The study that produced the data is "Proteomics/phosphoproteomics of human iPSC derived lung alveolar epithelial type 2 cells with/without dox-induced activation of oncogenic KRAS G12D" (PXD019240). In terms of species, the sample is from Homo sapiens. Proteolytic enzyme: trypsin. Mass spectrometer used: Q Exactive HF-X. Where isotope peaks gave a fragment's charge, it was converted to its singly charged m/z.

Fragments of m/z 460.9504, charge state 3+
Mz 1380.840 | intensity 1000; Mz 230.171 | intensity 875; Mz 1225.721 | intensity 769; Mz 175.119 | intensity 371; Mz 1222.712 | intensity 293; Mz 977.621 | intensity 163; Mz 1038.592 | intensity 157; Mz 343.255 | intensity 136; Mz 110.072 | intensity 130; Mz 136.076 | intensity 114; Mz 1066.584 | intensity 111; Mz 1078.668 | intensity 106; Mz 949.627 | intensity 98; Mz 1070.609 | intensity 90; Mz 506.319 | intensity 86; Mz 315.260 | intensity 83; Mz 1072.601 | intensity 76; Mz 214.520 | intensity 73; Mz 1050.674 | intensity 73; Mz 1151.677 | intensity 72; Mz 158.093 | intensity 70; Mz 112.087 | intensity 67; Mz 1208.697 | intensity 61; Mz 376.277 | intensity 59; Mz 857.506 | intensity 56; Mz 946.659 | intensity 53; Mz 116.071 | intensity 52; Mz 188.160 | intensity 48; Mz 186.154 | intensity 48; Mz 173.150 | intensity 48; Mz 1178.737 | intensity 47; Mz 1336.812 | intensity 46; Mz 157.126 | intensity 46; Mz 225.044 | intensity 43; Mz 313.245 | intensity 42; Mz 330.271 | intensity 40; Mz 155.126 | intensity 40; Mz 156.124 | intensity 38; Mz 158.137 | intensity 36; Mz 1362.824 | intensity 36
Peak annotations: 175.119: y1, 1038.592: y6, 343.255: b1, 506.319: b2, 977.621: b4, 1078.668: b5, 158.093: y1-NH3, 315.260: a1, 949.627: a4, 1050.674: a5, 1380.840: p, 112.087: immonium R-NH3, 136.076: immonium Y, 230.171: intact tag
Possible identities:
1. [TMT6plex]-IYNK[TMT6plex]TQR: 98%
Modifications: a TMT 6/10/11-plex tag on the N-terminus and a TMT 6/10/11-plex tag on K4
Formula: C56[13C]8H107N15[15N]2O16
Precursor error: +0.2 ppm
Explained intensity: 58%
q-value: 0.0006
Taxon: Homo sapiens
Measured neutral mass: 1379.829 Da
Order not shown by the fragments: N3-K4